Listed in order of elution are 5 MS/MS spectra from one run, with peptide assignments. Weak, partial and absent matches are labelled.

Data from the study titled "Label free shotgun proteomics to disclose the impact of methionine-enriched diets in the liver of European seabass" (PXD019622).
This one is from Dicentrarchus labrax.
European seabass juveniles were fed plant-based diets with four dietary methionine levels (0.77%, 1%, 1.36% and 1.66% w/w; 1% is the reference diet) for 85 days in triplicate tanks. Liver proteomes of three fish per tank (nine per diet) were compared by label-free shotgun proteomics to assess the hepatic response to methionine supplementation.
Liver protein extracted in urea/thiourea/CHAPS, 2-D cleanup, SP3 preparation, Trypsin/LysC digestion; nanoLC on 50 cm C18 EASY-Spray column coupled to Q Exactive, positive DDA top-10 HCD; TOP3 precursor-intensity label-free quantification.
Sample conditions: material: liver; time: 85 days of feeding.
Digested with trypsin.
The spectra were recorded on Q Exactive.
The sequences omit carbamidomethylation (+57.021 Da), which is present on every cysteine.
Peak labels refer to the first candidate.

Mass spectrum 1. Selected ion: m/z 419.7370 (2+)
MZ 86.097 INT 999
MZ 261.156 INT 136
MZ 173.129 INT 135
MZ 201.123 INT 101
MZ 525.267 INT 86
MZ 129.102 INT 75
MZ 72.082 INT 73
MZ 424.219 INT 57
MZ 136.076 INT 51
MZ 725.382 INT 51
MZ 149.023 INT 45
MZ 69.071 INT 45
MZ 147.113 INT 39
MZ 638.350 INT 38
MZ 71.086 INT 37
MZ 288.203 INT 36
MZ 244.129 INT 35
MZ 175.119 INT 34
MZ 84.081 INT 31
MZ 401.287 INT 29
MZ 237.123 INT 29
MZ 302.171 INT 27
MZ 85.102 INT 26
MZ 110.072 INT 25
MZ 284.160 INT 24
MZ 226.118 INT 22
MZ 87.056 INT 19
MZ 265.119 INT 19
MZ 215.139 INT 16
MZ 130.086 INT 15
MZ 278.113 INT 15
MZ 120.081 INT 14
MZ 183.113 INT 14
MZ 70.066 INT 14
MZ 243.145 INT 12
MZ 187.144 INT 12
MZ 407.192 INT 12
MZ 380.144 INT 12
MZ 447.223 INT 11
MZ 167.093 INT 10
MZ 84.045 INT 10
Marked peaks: y1 +K at 147.113, y2 +N at 261.156, y3 +Y at 424.219, y4 +T at 525.267, y5 +I at 638.350, y6 +S at 725.382, b2 +IS at 201.123, y1-H2O at 129.102, y1-NH3 at 130.086, y2-H2O at 243.145, y2-NH3 at 244.129, y3-NH3 at 407.192, b2-H2O at 183.113, a2 at 173.129, internal-IT-CO at 187.144, internal-IT at 215.139, internal-TY-CO at 237.123, internal-TY at 265.119, internal-YN at 278.113, internal-SIT-H2O at 284.160, internal-SIT at 302.171, K-NH3 immonium at 84.081, L/I immonium at 86.097, N immonium at 87.056, Y immonium at 136.076
Sequences that fit:
1. ISITYNK (prob. 99%)

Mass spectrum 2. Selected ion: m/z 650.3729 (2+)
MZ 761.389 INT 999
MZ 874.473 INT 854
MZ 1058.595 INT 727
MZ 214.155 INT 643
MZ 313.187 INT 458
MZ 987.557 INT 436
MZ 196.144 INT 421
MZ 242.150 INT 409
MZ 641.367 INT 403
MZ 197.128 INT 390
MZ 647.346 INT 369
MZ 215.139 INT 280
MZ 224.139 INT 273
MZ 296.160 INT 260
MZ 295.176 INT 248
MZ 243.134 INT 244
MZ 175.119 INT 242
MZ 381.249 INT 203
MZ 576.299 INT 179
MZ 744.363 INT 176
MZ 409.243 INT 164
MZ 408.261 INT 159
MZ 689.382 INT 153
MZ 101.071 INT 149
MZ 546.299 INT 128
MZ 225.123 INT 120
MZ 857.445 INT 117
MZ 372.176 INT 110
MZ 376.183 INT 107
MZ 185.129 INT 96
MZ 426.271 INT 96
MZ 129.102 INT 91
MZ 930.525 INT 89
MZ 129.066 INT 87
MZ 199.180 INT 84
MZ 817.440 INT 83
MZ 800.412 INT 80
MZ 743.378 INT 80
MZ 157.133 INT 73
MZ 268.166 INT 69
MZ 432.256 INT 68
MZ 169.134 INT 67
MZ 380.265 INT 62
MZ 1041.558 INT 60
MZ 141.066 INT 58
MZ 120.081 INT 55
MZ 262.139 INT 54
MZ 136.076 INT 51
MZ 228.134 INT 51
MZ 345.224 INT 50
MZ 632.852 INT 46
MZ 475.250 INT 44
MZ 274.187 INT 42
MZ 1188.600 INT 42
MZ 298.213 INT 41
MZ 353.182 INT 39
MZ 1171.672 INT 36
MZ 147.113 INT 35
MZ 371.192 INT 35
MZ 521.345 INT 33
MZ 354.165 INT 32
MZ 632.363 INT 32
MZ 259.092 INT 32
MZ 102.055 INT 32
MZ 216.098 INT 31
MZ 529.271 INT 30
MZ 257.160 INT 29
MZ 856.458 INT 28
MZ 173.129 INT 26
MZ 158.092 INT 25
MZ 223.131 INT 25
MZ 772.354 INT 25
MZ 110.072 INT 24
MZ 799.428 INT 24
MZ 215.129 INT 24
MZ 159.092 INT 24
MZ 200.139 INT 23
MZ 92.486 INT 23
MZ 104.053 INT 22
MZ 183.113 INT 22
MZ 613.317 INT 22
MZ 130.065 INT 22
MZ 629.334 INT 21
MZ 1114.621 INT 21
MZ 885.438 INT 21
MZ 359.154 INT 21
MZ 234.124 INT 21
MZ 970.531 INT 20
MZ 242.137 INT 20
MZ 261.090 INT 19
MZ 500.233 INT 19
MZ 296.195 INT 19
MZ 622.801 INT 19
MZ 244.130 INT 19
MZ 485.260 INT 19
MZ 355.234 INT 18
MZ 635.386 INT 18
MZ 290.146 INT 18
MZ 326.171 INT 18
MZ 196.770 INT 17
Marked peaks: y1 +R at 175.119, y2 +V at 274.187, y3 +A at 345.224, y4 +S at 432.256, y5 +N at 546.299, y6 +T at 647.346, y7 +N at 761.389, y8 +L at 874.473, y9 +L at 987.557, y10 +A at 1058.595, y11 +L at 1171.672, b2 +QL at 242.150, b3 +A at 313.187, b4 +L at 426.271, y1-NH3 at 158.092, y2-NH3 at 257.160, y5-NH3 at 529.271, y6-H2O at 629.334, y7-H2O at 743.378, y7-NH3 at 744.363, y8-H2O at 856.458, y8-NH3 at 857.445, y9-NH3 at 970.531, y10-NH3 at 1041.558, b2-H2O at 224.139, b2-NH3 at 225.123, b3-H2O at 295.176, b3-NH3 at 296.160, b4-H2O at 408.261, b4-NH3 at 409.243, b5-H2O at 521.345, b6-H2O at 635.386, a1 at 101.071, a2 at 214.155, prec-H2O²⁺ at 641.367, internal-LA-CO at 157.133, internal-LA at 185.129, internal-LN-CO at 200.139, internal-NT at 216.098, internal-LN at 228.134, internal-LAL at 298.213
Sequences that fit:
1. QLALLNTNSAVR (prob. 99%)

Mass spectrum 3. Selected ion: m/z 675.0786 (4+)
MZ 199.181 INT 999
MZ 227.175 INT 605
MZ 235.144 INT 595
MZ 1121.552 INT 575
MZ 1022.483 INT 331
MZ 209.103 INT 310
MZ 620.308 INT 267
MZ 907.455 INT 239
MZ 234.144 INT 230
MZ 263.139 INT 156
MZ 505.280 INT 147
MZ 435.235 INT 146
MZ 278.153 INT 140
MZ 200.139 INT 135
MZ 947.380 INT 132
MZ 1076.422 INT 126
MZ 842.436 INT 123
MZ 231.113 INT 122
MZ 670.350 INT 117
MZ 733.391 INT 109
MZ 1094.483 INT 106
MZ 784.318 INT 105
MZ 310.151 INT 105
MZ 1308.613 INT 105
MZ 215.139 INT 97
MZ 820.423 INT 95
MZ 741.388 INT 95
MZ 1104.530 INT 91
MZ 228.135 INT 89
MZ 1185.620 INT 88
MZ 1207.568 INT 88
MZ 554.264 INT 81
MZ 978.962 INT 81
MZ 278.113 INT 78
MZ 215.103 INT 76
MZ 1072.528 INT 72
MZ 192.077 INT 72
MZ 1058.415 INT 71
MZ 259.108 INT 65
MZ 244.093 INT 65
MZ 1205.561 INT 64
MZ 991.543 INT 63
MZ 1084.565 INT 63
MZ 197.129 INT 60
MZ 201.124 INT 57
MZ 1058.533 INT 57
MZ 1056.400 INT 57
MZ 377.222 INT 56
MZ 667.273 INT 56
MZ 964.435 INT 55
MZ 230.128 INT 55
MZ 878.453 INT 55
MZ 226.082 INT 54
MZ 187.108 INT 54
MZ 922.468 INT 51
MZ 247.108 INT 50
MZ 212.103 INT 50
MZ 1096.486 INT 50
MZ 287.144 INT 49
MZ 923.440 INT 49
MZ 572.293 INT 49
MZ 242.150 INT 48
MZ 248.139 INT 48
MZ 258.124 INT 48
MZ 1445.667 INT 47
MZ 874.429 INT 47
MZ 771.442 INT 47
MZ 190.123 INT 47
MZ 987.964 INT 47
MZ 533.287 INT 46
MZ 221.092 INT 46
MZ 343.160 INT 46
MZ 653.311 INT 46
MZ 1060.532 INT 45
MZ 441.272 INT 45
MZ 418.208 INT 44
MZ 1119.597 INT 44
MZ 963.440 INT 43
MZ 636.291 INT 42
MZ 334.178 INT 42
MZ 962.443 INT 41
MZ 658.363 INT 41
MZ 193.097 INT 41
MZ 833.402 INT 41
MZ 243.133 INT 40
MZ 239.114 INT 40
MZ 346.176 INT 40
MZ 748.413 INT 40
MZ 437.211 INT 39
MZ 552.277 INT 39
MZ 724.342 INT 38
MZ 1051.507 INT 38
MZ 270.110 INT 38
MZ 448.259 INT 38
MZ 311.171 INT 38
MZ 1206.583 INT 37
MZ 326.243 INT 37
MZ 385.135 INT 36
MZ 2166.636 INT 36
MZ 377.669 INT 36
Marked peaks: y3 +PYR at 435.235, y4 +H at 572.293, y7 +YNN at 963.440, y8 +M at 1094.483, y9 +L at 1207.568, y10 +T at 1308.613, y11 +H at 1445.667, y15²⁺ at 923.440, y18²⁺ +GLQ at 1072.528, b2 +YV at 263.139, b3 +A at 334.178, b5 +GY at 554.264, y3-NH3 at 418.208, y16-NH3²⁺ at 978.962, a2 at 235.144
Sequences that fit:
1. YVAGYGLQTGEIHTLMYNNHPYR (prob. 99%)

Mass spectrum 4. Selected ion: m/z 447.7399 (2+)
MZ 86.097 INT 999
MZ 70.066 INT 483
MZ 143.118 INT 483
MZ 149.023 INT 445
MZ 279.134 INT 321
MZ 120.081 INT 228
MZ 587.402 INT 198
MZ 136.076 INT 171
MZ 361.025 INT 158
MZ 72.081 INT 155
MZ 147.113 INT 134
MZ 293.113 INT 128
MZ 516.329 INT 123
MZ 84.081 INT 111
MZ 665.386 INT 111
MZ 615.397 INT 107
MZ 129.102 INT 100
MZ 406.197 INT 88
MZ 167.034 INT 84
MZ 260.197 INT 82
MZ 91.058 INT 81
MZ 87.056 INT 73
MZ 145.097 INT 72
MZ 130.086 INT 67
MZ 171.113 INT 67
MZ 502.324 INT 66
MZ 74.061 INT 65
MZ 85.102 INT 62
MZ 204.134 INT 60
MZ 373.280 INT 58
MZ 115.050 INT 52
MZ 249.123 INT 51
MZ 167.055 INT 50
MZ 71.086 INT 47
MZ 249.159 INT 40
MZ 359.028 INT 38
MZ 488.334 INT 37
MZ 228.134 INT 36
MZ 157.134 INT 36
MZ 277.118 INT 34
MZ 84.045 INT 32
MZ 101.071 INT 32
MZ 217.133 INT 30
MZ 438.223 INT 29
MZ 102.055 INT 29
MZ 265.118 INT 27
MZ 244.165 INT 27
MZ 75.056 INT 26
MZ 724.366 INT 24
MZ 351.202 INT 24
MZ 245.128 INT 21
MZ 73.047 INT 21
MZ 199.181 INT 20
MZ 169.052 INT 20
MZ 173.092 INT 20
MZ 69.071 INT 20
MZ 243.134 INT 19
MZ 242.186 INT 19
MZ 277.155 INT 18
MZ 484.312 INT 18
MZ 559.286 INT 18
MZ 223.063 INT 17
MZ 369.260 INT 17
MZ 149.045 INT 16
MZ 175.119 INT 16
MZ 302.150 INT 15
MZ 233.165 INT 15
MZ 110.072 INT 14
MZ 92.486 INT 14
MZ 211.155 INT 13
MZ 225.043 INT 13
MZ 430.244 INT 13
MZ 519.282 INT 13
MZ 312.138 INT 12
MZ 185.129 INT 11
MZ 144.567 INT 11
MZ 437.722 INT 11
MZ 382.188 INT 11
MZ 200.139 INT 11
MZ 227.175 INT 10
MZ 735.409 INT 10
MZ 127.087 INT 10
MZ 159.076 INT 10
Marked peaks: y1 +K at 147.113, y2 +G at 204.134, y3 +F at 351.202, y6 +FEP at 724.366, b2 +GI at 171.113, y1-H2O at 129.102, y1-NH3 at 130.086, y4-H2O at 430.244, y5-H2O at 559.286, a2 at 143.118, internal-PFG at 302.150, P immonium at 70.066, E-H2O immonium at 84.045, K-NH3 immonium at 84.081, L/I immonium at 86.097, E immonium at 102.055, F immonium at 120.081
Sequences that fit:
1. GIFEPFGK (prob. 90%)
Probably co-isolated: GGLYELLK, charge 2, m/z 446.76; its peaks: b2 at 115.050, b3 at 228.134, y2 at 260.197, y3 at 373.280, y4 at 502.324, y5 at 665.386

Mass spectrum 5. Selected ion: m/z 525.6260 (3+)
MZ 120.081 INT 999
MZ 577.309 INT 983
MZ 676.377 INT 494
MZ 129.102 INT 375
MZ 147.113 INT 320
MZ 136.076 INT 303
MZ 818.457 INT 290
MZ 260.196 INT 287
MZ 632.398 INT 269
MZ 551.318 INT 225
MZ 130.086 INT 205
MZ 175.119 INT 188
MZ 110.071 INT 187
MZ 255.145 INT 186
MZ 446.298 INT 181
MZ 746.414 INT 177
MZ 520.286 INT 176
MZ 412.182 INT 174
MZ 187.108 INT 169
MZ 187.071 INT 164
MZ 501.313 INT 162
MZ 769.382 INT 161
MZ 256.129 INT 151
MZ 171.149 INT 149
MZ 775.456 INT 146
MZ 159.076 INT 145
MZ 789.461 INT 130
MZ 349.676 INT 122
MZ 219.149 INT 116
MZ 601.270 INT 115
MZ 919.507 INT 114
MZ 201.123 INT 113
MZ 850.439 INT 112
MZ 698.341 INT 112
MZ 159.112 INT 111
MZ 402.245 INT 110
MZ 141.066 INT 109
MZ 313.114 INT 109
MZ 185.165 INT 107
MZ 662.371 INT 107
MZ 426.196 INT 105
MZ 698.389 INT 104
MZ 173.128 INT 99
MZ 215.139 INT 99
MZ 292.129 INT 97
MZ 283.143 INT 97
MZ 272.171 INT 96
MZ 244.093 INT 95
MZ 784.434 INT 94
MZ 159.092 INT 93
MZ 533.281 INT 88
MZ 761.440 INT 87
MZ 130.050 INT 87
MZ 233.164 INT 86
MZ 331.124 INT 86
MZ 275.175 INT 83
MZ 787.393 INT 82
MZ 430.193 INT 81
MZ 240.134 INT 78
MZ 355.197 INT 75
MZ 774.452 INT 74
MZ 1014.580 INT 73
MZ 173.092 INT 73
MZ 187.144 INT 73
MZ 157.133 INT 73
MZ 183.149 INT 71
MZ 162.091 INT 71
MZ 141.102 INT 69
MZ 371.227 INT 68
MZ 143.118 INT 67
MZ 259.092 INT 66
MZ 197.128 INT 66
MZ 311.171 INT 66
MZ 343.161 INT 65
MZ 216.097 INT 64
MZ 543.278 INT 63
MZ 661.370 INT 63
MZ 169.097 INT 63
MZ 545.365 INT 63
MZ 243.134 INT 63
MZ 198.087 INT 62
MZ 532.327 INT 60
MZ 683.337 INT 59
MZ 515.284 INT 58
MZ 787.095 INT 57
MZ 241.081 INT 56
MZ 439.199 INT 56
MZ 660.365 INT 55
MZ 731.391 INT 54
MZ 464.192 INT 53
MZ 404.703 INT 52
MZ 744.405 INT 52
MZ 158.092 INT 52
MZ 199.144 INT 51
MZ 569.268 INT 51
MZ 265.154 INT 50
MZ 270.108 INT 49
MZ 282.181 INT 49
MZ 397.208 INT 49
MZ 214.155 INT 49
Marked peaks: y1 +K at 147.113, y2 +I at 260.196, y4 +SV at 446.298, y5 +V at 545.365, y6 +S at 632.398, y7 +E at 761.440, y8 +G at 818.457, y9 +T at 919.507, b3 +VDQ at 343.161, b4 +S at 430.193, b5 +I at 543.278, y1-H2O at 129.102, y1-NH3 at 130.086, y4-NH3²⁺ at 215.139, y10-H2O at 1014.580, b4-H2O at 412.182, a2 at 187.108, a5 at 515.284
Sequences that fit:
1. VDQSILTGESVSVIK (prob. 65%)
2. VDQSILTGESVSVLK (prob. 30%)
The I/L forms fit the peaks equally well.